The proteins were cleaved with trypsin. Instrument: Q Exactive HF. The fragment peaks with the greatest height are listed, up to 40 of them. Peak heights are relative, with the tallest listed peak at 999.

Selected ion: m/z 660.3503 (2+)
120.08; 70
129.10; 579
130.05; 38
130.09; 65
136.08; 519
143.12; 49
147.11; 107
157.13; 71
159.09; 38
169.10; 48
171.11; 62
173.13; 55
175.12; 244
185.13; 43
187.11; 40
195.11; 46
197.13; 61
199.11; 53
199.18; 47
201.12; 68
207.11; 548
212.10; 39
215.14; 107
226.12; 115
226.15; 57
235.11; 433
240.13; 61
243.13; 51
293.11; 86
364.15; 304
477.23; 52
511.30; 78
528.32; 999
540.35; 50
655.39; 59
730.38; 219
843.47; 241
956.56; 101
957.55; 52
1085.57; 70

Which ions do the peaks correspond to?
175.12 -> y1+, 528.32 -> y4+, 730.38 -> y6+, 843.47 -> y7+, 956.56 -> y8+, 235.11 -> b2+, 364.15 -> b3+, 477.23 -> b4+, 511.30 -> y4-NH3+, 207.11 -> a2+, 173.13 -> internal LS-CO, 201.12 -> internal LS, 215.14 -> internal EI-CO, 226.12 -> internal PQ, 243.13 -> internal EI, 293.11 -> internal YE, 136.08 -> Y immonium

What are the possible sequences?
AYEILSDPQKR (confident)

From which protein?
Mitochondrial protein import protein mas5 (Aud_010510, A0A8E0V3U8, Aspergillus udagawae), residues 54 to 64; number of other genes with the same peptide: 3.

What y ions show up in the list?
y1, y4, y6, y7 and y8.

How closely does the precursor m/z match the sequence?
The m/z calculates to 660.3513, so the error is -1.6 ppm.

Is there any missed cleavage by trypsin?
Missed sites: 1, after K10.